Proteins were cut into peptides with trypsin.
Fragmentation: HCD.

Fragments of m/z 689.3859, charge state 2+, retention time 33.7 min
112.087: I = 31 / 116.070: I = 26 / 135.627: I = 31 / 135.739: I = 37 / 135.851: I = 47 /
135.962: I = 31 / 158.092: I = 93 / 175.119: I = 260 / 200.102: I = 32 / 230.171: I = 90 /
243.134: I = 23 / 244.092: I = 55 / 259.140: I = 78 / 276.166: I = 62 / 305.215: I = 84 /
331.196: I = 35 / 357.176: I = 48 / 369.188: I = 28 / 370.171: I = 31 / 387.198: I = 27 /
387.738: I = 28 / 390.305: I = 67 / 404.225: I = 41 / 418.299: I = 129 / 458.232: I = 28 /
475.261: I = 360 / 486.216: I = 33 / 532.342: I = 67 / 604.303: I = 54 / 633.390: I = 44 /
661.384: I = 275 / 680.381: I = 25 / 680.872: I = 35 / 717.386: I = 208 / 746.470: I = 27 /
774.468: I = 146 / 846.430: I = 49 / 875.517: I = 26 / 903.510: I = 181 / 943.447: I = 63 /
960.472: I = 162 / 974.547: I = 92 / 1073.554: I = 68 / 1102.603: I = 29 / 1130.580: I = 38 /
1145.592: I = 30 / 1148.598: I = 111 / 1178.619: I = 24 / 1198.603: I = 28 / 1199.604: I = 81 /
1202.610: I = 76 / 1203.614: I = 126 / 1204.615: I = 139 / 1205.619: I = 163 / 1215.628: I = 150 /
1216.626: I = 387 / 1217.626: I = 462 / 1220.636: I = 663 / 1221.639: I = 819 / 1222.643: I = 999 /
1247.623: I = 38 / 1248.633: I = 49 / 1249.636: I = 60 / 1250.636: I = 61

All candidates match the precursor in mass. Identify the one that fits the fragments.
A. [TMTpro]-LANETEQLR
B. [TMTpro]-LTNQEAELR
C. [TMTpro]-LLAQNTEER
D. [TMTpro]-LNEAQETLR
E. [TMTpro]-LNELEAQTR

E = [TMTpro]-LNELEAQTR.

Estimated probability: 0.99
Annotation:
112.087	imm R-NH3
158.092	y1-NH3+
175.119	y1+
259.140	y2-NH3+
276.166	y2+
305.215	intact tag
357.176	int(NEL)
387.198	y3-NH3+
390.305	a1+
404.225	y3+
418.299	b1+
458.232	y4-NH3+
475.261	y4+
486.216	int(NELE)
532.342	b2+
604.303	y5+
633.390	a3+
661.384	b3+
680.381	precursor-H2O++
680.872	precursor-NH3++
717.386	y6+
746.470	a4+
774.468	b4+
846.430	y7+
875.517	a5+
903.510	b5+
943.447	y8-NH3+
960.472	y8+
974.547	b6+
1102.603	b7+